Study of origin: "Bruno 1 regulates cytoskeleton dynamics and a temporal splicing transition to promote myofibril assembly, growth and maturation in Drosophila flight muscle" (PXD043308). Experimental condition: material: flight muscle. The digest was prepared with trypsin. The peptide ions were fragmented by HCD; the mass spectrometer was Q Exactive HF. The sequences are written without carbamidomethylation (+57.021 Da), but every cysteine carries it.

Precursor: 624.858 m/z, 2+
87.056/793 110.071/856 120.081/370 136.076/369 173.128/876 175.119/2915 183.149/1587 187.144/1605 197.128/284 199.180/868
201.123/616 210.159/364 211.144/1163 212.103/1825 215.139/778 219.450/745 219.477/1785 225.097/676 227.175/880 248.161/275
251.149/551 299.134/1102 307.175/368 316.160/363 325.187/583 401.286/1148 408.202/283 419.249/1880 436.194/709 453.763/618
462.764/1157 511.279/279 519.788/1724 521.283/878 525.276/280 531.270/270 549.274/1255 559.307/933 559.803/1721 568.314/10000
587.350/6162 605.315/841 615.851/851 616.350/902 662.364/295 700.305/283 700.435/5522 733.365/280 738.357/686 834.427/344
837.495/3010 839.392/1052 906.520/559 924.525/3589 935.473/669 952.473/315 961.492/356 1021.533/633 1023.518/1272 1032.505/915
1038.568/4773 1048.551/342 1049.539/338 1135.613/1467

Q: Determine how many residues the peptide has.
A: The peptide is 11 residues long.

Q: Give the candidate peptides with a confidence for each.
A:
1. LPNSHLGELLR (prob. 0.99)

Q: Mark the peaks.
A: 87.056 (Imm-N), 110.071 (Imm-H), 175.119 (y1), 183.149 (a2), 199.180 (internal LL-CO), 211.144 (b2), 212.103 (internal PN), 225.097 (internal SH), 227.175 (internal LL), 251.149 (internal HL), 299.134 (internal PNS), 307.175 (b3-H2O), 325.187 (b3), 401.286 (y3), 419.249 (y7++), 436.194 (internal PNSH), 453.763 (y8-H2O++), 462.764 (y8++), 511.279 (y9-NH3++), 519.788 (y9++), 521.283 (a5), 531.270 (b5-H2O), 549.274 (b5), 559.307 (y10-H2O++), 559.803 (y10-NH3++), 568.314 (y10++), 587.350 (y5), 615.851 (parent-H2O++), 616.350 (parent-H2O++ iso1), 662.364 (b6), 700.435 (y6), 837.495 (y7), 906.520 (y8-H2O), 924.525 (y8), 1021.533 (y9-NH3), 1038.568 (y9), 1135.613 (y10)

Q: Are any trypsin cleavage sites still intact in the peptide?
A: Missed sites: 0.

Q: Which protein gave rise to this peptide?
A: OCIA domain-containing protein 1 (asrij, Q9W1X9), residues 103 to 113.

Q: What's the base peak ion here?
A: The ion at m/z 568.314 is y10++, corresponding to the last 10 residues (PNSHLGELLR), charge 2+.